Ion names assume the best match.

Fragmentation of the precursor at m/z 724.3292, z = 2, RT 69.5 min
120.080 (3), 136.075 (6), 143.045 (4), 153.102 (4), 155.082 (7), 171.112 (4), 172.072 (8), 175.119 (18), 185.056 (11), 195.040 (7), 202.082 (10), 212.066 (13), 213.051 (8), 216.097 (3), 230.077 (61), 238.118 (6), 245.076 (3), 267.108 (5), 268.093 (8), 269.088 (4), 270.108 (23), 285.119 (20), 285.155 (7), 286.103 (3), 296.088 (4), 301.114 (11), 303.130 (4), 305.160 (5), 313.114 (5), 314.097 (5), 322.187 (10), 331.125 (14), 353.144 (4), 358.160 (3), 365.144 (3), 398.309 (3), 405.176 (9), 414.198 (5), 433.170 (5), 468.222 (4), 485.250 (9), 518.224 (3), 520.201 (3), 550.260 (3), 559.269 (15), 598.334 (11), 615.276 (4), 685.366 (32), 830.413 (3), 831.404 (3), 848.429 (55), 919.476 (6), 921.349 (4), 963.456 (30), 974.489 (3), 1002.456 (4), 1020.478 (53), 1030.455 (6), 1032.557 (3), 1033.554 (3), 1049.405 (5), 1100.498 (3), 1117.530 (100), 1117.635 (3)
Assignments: [(175.119, "y(1) +R"), (322.187, "y(2) +F"), (485.250, "y(3) +Y"), (598.334, "y(4) +L"), (685.366, "y(5) +S"), (848.429, "y(6) +Y"), (963.456, "y(7) +D"), (1020.478, "y(8) +G"), (1117.530, "y(9) +P"), (559.269, "y(9)++"), (230.077, "b(2) +DN"), (331.125, "b(3) +T"), (305.160, "y(2)-NH3"), (468.222, "y(3)-NH3"), (830.413, "y(6)-H2O"), (831.404, "y(6)-NH3"), (1100.498, "y(9)-NH3"), (550.260, "y(9)-H2O++"), (212.066, "b(2)-H2O"), (213.051, "b(2)-NH3"), (313.114, "b(3)-H2O"), (314.097, "b(3)-NH3"), (202.082, "a(2)"), (303.130, "a(3)"), (155.082, "int(PG)"), (216.097, "int(NT)"), (270.108, "int(PGD)"), (433.170, "int(PGDY)"), (520.201, "int(PGDYS)"), (120.080, "F immonium"), (136.075, "Y immonium")]
Suggested sequence: DNTPGDYSLYFR (99%)
Modified residues: none | Molecular formula: C65H90N16O22 | Precursor mass error: +1.6 ppm | Share of listed intensity explained: 75% | Source protein: Ras GTPase-activating protein 1 (RASA1, P20936) | Location: 380-391 | Measured neutral mass: 1446.644 Da | Order not shown by the fragments: D1-N2

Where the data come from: Sample origin: Homo sapiens. The fragments were produced by HCD.